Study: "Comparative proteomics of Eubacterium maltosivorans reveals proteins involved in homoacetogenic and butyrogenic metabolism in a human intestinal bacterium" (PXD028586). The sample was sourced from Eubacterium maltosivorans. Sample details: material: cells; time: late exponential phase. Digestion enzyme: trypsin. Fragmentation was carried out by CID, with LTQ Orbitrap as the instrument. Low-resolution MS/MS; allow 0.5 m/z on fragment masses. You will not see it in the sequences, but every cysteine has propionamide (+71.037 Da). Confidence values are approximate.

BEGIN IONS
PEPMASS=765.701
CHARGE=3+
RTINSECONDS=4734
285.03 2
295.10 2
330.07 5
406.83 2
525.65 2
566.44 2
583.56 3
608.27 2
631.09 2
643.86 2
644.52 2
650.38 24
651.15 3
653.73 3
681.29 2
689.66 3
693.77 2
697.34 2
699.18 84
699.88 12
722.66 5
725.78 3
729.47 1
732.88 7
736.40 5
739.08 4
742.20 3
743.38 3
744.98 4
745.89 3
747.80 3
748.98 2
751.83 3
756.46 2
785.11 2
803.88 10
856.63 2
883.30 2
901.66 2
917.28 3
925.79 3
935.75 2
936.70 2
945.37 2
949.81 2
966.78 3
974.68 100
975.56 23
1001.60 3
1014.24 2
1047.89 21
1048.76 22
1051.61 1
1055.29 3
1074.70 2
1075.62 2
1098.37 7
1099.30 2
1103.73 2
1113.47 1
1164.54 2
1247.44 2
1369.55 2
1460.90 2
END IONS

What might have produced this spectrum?
- VTFPEDYHQEDVAGKDAVFK | very high

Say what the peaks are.
m/z 653.73: y12 2+
m/z 722.66: y13 2+
m/z 803.88: y14 2+
m/z 925.79: y16 2+
m/z 974.68: y17 2+
m/z 650.38: y17 3+
m/z 1047.89: y18 2+
m/z 699.18: y18 3+
m/z 1098.37: y19 2+
m/z 732.88: y19 3+
m/z 1001.60: b18 2+